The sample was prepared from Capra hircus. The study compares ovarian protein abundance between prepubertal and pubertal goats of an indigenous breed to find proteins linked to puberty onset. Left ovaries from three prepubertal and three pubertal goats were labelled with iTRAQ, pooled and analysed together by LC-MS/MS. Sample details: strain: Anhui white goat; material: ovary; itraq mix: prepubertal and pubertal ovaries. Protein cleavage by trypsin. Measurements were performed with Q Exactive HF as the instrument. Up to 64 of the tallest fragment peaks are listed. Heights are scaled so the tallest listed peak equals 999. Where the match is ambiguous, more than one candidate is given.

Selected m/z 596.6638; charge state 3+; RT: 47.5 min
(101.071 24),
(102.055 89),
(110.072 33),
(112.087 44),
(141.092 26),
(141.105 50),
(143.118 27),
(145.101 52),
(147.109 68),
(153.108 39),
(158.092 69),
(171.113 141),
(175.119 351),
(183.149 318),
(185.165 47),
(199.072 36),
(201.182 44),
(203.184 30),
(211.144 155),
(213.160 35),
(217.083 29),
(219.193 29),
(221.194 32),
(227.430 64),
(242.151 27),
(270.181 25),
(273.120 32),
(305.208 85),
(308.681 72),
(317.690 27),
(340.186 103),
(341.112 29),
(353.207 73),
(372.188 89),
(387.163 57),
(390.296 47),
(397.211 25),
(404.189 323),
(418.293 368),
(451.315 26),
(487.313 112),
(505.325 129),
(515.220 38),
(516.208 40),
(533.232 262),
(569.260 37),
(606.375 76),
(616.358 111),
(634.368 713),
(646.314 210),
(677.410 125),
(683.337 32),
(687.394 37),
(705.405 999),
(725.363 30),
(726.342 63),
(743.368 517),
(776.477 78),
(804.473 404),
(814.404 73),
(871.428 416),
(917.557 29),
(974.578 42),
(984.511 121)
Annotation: y1 +R at 175.119, y4 +GGD at 404.189, y5 +E at 533.232, y6 +L at 646.314, y7 +P at 743.368, y7²⁺ at 372.188, y8 +A at 814.404, y9 +G at 871.428, y10 +L at 984.511, b1 +(itraq8)-L at 418.293, b2 +S at 505.325, b3 +E at 634.368, b4 +A at 705.405, b5 +V at 804.473, b6 +L at 917.557, b7 +G at 974.578, y1-NH3 at 158.092, y2-NH3 at 273.120, y4-NH3 at 387.163, y5-H2O at 515.220, y5-NH3 at 516.208, y7-H2O at 725.363, y7-NH3 at 726.342, b2-H2O at 487.313, b3-H2O at 616.358, b4-H2O at 687.394, a1 at 390.296, a3 at 606.375, a4 at 677.410, a5 at 776.477, int(AV-CO) at 143.118, int(AV) at 171.113, int(PL-CO) at 183.149, int(VL-CO) at 185.165, int(SE-H2O) at 199.072, int(PL) at 211.144, int(VL) at 213.160, int(SE) at 217.083, int(LGA) at 242.151, int(VLG) at 270.181, int(PLE) at 340.186, int(PLEG) at 397.211, Imm-E at 102.055, Imm-R-NH3 at 112.087
Call: (itraq8)-LSEAVLGAPLEGGDR
Match confidence: 0.99
Formula: C70[13C]7H130N21[15N]O26
Precursor mass error: -2.0 ppm
Bonds covered: 12 of 14
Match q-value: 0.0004
Residues whose order the peaks leave open: G12-D14